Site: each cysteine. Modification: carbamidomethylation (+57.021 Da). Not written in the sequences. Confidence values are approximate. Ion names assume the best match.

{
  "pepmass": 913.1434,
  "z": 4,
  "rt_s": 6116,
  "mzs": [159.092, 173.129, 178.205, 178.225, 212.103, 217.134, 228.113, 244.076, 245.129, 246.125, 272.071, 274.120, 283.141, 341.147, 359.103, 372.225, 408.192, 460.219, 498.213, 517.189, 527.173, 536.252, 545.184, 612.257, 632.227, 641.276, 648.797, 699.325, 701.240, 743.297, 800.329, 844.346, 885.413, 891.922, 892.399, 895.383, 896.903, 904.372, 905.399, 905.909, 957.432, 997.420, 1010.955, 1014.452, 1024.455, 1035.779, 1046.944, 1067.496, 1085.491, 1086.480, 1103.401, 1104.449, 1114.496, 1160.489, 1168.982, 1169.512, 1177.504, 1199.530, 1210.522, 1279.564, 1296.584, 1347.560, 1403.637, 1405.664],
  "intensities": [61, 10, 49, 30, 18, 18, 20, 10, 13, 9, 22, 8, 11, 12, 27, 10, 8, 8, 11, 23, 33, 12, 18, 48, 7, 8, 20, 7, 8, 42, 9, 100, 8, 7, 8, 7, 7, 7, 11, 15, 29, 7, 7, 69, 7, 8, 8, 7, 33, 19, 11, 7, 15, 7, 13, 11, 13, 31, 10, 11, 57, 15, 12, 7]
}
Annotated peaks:
y3	498.213
y4	612.257
y5	743.297
y6	844.346
y7	957.432
y8	1014.452
y9	1085.491
y10	1199.530
y11	1296.584
y11++	648.797
y15++	892.399
b2	272.071
b3	359.103
b4	545.184
b17++	1046.944
b19++	1177.504
y8-NH3	997.420
y11-NH3	1279.564
b4-H2O	527.173
b6-H2O	701.240
b19-NH3++	1168.982
a2	244.076
a4	517.189
internal PN	212.103
internal FP-CO	217.134
internal FP	245.129
internal SW-CO	246.125
internal SW	274.120
internal PNA	283.141
internal PEN	341.147
immonium W	159.092
Top candidate: CQ(-17.03)SWSSMTPHWHEKTPENFPNAGLTMNYCR (0.40) / none of these (0.60)

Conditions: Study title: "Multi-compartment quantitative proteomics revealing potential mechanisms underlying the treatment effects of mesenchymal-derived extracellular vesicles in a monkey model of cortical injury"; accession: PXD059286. The sample was sourced from Macaca mulatta. Conditions of this sample: material: depleted plasma; health: cortical injury of primary motor cortex; time: 14 days after injury (before second infusion). The proteins had been digested by trypsin. For these measurements the instrument was Orbitrap Fusion Lumos and fragmentation was done by HCD.